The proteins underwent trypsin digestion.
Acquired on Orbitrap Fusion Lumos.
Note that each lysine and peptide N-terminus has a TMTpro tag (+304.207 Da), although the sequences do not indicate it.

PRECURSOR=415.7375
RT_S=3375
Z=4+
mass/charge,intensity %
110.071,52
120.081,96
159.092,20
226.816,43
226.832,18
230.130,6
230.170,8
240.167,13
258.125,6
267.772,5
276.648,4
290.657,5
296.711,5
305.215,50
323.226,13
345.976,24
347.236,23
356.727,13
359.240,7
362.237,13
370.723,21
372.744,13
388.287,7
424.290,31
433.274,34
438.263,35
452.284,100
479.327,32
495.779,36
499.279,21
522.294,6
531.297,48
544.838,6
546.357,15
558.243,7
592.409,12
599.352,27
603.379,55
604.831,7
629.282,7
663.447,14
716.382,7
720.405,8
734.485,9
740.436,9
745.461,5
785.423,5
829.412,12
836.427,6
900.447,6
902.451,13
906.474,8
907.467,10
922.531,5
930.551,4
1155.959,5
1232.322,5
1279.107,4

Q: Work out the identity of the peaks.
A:
110.07  imm. H
120.08  imm. F
305.22  whole tag
372.74  y3^2
424.29  a1
438.26  y4^2
452.28  b1
495.78  y5^2
522.29  y6-H2O^2
531.30  y6^2
599.35  b2
604.83  y7^2
785.42  b4

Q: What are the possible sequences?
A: FFADMHRK
Posterior probability: 0.99
Alternatives: none

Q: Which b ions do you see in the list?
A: b1, b2 and b4.